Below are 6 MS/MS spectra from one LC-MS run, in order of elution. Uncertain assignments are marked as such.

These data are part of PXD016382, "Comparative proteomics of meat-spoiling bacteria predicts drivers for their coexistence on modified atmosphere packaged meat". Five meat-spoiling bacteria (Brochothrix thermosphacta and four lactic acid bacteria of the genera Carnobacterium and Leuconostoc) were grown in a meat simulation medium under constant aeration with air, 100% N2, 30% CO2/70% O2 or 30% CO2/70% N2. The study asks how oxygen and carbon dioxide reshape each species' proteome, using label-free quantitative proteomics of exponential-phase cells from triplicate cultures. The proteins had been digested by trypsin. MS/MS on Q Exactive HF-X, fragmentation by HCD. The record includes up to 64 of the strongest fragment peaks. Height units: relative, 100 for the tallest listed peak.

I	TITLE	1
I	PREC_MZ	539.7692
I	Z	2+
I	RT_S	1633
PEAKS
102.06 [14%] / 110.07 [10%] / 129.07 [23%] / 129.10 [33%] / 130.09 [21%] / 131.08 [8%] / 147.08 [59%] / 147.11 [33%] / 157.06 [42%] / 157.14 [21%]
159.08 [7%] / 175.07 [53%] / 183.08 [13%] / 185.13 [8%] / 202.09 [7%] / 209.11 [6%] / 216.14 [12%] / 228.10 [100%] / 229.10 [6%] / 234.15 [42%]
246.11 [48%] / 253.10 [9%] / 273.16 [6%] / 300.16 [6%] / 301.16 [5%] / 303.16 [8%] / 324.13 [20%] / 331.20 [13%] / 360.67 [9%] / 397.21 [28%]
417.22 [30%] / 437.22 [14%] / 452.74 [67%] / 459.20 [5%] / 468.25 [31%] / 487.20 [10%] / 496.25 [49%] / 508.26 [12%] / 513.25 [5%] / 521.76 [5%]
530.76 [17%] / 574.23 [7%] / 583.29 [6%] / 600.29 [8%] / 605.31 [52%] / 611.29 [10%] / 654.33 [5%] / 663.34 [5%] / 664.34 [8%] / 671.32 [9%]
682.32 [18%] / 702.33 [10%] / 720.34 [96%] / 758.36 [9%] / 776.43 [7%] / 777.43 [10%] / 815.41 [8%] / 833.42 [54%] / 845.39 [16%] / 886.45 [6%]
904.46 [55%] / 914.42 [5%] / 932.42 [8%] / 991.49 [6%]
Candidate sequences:
#1 SSAIDHAYSK	99%
Assignments: {"110.07": "H immonium", "129.10": "y1-18", "130.09": "y1-17", "131.08": "internal SA-28", "147.08": "a2", "147.11": "y1", "157.06": "b2-18", "157.14": "internal AI-28", "159.08": "internal SA", "175.07": "b2", "185.13": "internal AI", "209.11": "internal HA", "216.14": "y2-18", "228.10": "b3-18", "234.15": "y2", "246.11": "b3", "253.10": "internal DH", "300.16": "internal AID", "303.16": "y5^2+", "324.13": "internal DHA", "360.67": "y6^2+", "397.21": "y3", "417.22": "y7^2+", "437.22": "internal AIDH", "452.74": "y8^2+", "459.20": "internal HAYS", "468.25": "y4", "487.20": "internal DHAY", "496.25": "y9^2+", "530.76": "precursor-18^2+", "583.29": "a6", "605.31": "y5", "611.29": "b6", "654.33": "a7", "682.32": "b7", "702.33": "y6-18", "720.34": "y6", "815.41": "y7-18", "833.42": "y7", "845.39": "b8", "886.45": "y8-18", "904.46": "y8", "914.42": "b9-18", "932.42": "b9", "991.49": "y9"}

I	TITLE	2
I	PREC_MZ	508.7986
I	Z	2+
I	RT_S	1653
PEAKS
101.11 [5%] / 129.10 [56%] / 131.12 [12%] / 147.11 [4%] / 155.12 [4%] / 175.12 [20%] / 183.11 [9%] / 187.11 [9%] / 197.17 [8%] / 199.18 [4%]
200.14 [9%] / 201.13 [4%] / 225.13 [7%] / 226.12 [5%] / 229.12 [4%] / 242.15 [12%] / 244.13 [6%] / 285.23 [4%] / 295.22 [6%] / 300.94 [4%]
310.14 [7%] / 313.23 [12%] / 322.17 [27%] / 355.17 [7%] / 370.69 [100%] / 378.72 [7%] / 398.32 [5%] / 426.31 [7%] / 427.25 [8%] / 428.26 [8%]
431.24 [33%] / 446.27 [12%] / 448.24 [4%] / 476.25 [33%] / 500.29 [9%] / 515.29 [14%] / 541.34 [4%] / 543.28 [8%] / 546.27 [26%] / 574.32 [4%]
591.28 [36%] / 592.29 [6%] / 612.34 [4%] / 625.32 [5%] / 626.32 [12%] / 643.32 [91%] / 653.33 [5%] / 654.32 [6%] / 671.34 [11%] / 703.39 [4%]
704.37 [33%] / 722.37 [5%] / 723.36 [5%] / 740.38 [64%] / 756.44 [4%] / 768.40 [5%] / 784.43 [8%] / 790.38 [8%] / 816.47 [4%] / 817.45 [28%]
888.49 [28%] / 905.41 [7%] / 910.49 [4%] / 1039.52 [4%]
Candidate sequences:
#1 KAILN(+0.98)TAER	99%
Assignments: {"101.11": "a1", "175.12": "y1", "183.11": "b2-17", "200.14": "b2", "285.23": "a3", "295.22": "b3-18", "313.23": "b3", "398.32": "a4", "426.31": "b4", "476.25": "y4", "500.29": "precursor-17^2+", "541.34": "b5", "591.28": "y5", "704.37": "y6", "817.45": "y7", "888.49": "y8"}

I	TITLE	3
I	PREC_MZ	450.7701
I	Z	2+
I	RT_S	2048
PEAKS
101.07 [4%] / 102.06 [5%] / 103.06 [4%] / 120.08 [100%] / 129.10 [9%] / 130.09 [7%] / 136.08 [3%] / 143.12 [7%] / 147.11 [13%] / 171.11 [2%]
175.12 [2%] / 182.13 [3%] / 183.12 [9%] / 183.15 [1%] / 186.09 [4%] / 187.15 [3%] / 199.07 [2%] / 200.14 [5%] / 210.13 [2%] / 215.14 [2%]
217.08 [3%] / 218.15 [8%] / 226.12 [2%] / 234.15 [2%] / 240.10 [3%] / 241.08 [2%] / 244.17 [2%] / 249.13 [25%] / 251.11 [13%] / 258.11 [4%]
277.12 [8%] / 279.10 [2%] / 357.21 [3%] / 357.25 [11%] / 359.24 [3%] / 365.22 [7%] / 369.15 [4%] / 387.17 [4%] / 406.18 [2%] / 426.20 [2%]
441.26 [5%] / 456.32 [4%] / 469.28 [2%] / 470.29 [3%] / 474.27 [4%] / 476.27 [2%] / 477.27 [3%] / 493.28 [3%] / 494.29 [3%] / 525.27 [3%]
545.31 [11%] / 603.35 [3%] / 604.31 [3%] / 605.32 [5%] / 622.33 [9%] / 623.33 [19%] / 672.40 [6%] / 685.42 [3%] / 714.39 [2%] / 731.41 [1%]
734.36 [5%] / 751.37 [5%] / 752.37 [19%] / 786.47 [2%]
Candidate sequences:
#1 QVSEVPLK picked at isotope +1	95%
Assignments: {"101.07": "a1", "102.06": "E immonium", "129.10": "y1-18", "130.09": "y1-17", "147.11": "y1", "200.14": "a2", "210.13": "b2-18", "357.25": "y3", "426.20": "b4-18", "441.26": "precursor-18^2+", "456.32": "y4", "525.27": "b5-18", "622.33": "b6-18", "623.33": "b6-18 isotope", "672.40": "y6"}

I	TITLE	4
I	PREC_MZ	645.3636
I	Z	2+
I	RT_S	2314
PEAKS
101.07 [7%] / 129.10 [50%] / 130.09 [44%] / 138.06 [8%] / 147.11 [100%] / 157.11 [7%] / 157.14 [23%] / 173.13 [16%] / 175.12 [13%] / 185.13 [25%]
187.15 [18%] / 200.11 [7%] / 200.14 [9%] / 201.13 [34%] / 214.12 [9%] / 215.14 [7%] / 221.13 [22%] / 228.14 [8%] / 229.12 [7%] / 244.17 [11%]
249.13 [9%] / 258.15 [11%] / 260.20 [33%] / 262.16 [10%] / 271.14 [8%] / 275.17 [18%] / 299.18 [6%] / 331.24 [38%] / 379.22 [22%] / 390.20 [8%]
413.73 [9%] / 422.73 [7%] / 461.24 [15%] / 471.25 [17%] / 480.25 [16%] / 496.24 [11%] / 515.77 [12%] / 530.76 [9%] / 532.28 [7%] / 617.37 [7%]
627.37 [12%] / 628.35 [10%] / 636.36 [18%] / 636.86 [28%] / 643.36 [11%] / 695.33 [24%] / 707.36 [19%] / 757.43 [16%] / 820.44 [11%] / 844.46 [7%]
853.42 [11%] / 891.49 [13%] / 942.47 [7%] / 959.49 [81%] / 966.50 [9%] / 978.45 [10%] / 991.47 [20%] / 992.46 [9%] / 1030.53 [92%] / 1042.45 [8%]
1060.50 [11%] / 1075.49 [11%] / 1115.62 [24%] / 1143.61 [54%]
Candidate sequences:
#1 RISSAELSDAIK	80%
Assignments: {"129.10": "y1-18", "130.09": "y1-17", "147.11": "y1", "157.14": "internal AI-28", "173.13": "internal IS-28", "185.13": "internal AI", "201.13": "internal IS", "260.20": "y2", "331.24": "y3", "379.22": "b7^2+", "413.73": "b8-18^2+", "422.73": "b8^2+", "471.25": "b9-18^2+", "480.25": "b9^2+", "515.77": "b10^2+", "636.36": "precursor-18^2+", "636.86": "precursor-17^2+", "757.43": "b7", "844.46": "b8", "942.47": "b9-17", "959.49": "b9", "1030.53": "b10", "1115.62": "a11", "1143.61": "b11"}

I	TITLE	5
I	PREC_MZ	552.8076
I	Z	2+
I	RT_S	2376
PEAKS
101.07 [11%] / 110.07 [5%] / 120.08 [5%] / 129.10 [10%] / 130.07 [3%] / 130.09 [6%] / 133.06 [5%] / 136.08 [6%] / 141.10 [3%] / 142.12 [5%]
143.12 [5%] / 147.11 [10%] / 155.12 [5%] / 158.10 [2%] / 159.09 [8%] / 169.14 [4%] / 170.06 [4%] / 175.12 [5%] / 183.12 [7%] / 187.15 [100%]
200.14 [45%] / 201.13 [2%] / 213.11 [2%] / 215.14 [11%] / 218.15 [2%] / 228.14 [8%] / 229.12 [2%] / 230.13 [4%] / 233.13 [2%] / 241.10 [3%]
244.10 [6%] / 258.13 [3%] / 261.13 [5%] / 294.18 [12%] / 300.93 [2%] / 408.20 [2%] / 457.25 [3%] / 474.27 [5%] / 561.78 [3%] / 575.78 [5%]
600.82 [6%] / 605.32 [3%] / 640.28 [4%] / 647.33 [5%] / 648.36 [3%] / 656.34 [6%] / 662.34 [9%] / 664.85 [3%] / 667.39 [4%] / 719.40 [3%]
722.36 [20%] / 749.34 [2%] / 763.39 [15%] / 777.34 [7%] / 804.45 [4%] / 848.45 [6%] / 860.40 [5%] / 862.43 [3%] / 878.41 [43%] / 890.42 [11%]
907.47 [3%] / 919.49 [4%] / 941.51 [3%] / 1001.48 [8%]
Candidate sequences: unknown

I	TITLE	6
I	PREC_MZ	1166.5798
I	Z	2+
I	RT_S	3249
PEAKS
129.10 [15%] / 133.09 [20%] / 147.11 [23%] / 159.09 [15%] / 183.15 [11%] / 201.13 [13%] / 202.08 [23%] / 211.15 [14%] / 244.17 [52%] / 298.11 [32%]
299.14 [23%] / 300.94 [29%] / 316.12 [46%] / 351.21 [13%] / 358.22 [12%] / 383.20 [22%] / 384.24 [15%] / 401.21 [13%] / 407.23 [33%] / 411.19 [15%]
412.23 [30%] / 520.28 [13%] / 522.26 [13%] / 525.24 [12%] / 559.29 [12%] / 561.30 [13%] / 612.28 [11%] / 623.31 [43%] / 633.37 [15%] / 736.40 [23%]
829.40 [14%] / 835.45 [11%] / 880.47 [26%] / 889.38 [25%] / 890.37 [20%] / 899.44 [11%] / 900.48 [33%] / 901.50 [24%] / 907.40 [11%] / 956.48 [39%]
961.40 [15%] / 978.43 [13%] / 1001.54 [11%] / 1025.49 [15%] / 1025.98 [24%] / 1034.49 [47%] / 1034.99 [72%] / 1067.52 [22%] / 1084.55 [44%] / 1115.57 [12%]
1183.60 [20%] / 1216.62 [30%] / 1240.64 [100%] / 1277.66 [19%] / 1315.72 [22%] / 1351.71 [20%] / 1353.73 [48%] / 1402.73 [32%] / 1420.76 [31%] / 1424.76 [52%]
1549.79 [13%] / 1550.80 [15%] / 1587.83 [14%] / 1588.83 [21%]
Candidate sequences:
#1 EADINSNYALGVQGYITDYPK picked at isotope +1	99%
Assignments: {"129.10": "y1-18", "147.11": "y1", "202.08": "internal NS", "244.17": "y2", "298.11": "b3-18", "316.12": "b3", "407.23": "y3", "411.19": "b4-18", "522.26": "y4", "525.24": "b5-18", "623.31": "y5", "736.40": "y6", "889.38": "b8-18", "890.37": "b8-17", "956.48": "y8", "961.40": "b9-17", "978.43": "b9", "1067.52": "y9-17", "1084.55": "y9", "1183.60": "y10", "1240.64": "y11", "1353.73": "y12", "1424.76": "y13", "1587.83": "y14", "1588.83": "y14 isotope"}